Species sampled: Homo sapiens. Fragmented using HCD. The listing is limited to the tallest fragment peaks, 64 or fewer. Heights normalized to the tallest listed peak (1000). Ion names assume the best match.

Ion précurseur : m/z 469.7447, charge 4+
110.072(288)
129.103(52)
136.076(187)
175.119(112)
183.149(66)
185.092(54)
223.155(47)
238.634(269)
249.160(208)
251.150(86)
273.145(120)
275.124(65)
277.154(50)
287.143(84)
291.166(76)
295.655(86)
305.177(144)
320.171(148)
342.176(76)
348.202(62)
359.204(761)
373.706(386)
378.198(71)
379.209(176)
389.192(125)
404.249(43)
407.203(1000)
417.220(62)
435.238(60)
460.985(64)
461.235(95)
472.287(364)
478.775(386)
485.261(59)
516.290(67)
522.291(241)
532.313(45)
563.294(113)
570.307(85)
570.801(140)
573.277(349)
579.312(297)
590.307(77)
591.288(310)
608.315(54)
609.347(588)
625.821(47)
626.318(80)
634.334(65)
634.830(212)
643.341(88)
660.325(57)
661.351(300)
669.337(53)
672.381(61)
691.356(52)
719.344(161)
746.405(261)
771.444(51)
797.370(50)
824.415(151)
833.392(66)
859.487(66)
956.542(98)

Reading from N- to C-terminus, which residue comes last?
Arginine, written R.

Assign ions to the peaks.
imm. H: 110.072
imm. Y: 136.076
y1: 175.119
internal SP: 185.092
internal IH-CO: 223.155
internal IH: 251.150
internal HH: 275.124
b5-H2O^2: 287.143
y5^2: 305.177
b2: 320.171
y3-NH3: 342.176
internal PIH: 348.202
y3: 359.204
y6^2: 373.706
a3: 379.209
b3-H2O: 389.192
b3: 407.203
internal SPIH: 435.238
y4: 472.287
y8^2: 478.775
internal PIHH: 485.261
y9^2: 522.291
a5: 563.294
y10-H2O^2: 570.307
y10-NH3^2: 570.801
b5-H2O: 573.277
y10^2: 579.312
b5: 591.288
y5: 609.347
y11-H2O^2: 634.334
y11-NH3^2: 634.830
y11^2: 643.341
a6: 691.356
b6: 719.344
y6: 746.405
b7: 833.392
y7: 859.487
y8: 956.542

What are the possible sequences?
{"RYSPSQNSPIHHIPSR": 0.99}

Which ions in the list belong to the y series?
y1, y3, y4, y5, y6, y7, y8, y9, y10 and y11.

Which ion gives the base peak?
At m/z 407.203 the ion is b3, which denotes the first 3 residues (RYS), charge 1+.

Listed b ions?
b2, b3, b5, b6 and b7.